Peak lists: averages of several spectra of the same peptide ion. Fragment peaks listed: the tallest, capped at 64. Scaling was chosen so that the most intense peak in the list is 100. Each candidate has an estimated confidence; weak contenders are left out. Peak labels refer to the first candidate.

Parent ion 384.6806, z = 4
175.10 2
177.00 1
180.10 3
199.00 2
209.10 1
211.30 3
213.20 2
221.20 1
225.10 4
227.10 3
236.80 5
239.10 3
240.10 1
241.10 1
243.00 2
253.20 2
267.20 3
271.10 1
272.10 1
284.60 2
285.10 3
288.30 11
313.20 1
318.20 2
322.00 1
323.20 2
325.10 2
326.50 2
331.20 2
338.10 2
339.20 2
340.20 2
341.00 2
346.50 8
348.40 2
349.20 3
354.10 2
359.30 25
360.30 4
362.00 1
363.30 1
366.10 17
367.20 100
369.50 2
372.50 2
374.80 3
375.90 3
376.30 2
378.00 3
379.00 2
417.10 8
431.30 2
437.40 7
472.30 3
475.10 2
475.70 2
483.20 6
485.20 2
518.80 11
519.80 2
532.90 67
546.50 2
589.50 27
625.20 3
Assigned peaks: 175.10 y1+, 288.30 y2+, 359.30 y3+, 360.30 y3+ isotope, 367.20 y6++, 472.30 b4+, 532.90 y9++, 589.50 b10++
Assignment: IDKDESDVDC[Carbamidomethyl]AIR
Chance of being right: 0.98
Close rivals: none found
Modified residues: carbamidomethylation on C10 | Molecular formula: C61H102N18O26S | Intensity explained: 60% | Bond coverage: 5 of 12 | Source protein: mRNA decapping complex subunit 2 (dcp2, O13828) | Location: 130-142 | Protein's organism: Schizosaccharomyces pombe | Order not fixed by the main ion series: I1-D4, E5-D7, V8-C10

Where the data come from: Organism: Schizosaccharomyces pombe. Fragment ions were generated by CID. Expect fragment mass errors of up to 0.5 m/z.